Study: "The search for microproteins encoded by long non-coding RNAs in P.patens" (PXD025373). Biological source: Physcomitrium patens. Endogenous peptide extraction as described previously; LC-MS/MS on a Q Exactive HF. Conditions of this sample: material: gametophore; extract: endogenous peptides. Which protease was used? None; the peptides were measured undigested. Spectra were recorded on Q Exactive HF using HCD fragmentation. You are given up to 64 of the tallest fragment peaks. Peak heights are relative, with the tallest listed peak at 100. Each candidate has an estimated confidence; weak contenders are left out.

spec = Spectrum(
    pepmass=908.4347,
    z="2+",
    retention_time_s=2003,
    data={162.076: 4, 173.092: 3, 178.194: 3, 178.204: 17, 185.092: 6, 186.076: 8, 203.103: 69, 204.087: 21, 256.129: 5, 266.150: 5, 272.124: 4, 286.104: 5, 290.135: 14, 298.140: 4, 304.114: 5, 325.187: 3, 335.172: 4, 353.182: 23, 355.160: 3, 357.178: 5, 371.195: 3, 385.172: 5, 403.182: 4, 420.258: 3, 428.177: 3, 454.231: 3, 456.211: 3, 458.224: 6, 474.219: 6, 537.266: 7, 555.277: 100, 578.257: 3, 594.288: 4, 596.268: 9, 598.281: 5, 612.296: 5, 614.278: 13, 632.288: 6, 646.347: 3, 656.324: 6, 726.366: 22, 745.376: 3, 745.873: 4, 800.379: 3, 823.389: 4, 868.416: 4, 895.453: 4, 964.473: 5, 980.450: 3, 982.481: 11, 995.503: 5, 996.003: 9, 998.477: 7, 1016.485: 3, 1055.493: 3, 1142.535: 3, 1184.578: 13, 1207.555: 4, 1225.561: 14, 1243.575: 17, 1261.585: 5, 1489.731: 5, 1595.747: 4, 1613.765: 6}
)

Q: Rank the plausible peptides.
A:
1) TDSVAGTPSSLGSTPPASPS - 0.99

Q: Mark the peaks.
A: y6 at 555.277; y2 at 203.103; int PPAS at 353.182; b14-H2O at 1243.575; y3 at 290.135; b7-H2O at 614.278; y13 at 1184.578; y11-H2O at 982.481; b11-H2O at 998.477; y6-H2O at 537.266; b18 at 1613.765; b7 at 632.288; y5 at 458.224; y2-H2O at 185.092; y7 at 656.324; b5 at 474.219; int GTP at 256.129; b14 at 1261.585; b3-H2O at 286.104; int PPA at 266.150; b4-H2O at 385.172; b3 at 304.114; b18-H2O at 1595.747; b4 at 403.182; y10-H2O at 895.453; y3-H2O at 272.124; b5-H2O at 456.211; y9 at 800.379; b11 at 1016.485; b12-H2O at 1055.493; b13-H2O at 1142.535

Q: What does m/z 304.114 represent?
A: m/z 304.114 is identified as b3, representing the first 3 residues (TDS), charge 1+.

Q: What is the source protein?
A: Uncharacterized protein (LOC112292757, A0A2K1JC63), residues 72 to 91.

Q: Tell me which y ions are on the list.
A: y2, y3, y5, y6, y7, y9 and y13.